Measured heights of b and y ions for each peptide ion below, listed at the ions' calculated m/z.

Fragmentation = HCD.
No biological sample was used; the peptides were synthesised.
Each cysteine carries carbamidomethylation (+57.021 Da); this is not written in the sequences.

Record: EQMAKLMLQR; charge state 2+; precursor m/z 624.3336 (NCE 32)
1. 175.119, 36 (y1)
2. 258.108, 69 (b2)
3. 303.178, 10 (y2)
4. 389.149, 19 (b3)
5. 394.744, 14 (y6 2+)
6. 416.262, 22 (y3)
7. 430.263, 10 (y7 2+)
8. 460.186, 5 (b4)
9. 495.783, 25 (y8 2+)
10. 547.302, 59 (y4)
11. 559.812, 12 (y9 2+)
12. 588.281, 2 (b5)
13. 660.386, 100 (y5)
14. 701.365, 7 (b6)
15. 788.481, 63 (y6)
16. 832.406, 3 (b7)
17. 859.518, 75 (y7)
18. 990.559, 66 (y8)

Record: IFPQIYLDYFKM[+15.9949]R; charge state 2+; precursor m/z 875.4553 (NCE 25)
1. 261.160, 3 (b2)
2. 486.271, 2 (b4)
3. 599.355, 2 (b5)
4. 745.379, 100 (y11 2+)
5. 760.381, 3 (y5)
6. 762.419, 2 (b6)
7. 818.913, 8 (y12 2+)
8. 988.492, 5 (y7)
9. 990.529, 2 (b8)
10. 1151.555, 8 (y8)
11. 1264.639, 3 (y9)
12. 1392.698, 1 (y10)
13. 1489.751, 5 (y11)

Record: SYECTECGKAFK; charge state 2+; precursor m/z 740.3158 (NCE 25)
1. 147.113, 21 (y1)
2. 251.103, 52 (b2)
3. 294.181, 22 (y2)
4. 365.218, 25 (y3)
5. 380.145, 25 (b3)
6. 493.313, 4 (y4)
7. 540.176, 8 (b4)
8. 550.335, 14 (y5)
9. 550.747, 39 (y9 2+)
10. 593.729, 3 (b10 2+)
11. 615.268, 100 (y10 2+)
12. 641.224, 4 (b5)
13. 667.263, 3 (b11 2+)
14. 696.800, 22 (y11 2+)
15. 710.365, 29 (y6)
16. 770.266, 5 (b6)
17. 839.408, 24 (y7)
18. 930.297, 3 (b7)
19. 940.456, 38 (y8)
20. 987.318, 2 (b8)
21. 1100.486, 46 (y9)
22. 1115.413, 5 (b9)
23. 1186.450, 15 (b10)
24. 1229.529, 36 (y10)
25. 1333.519, 15 (b11)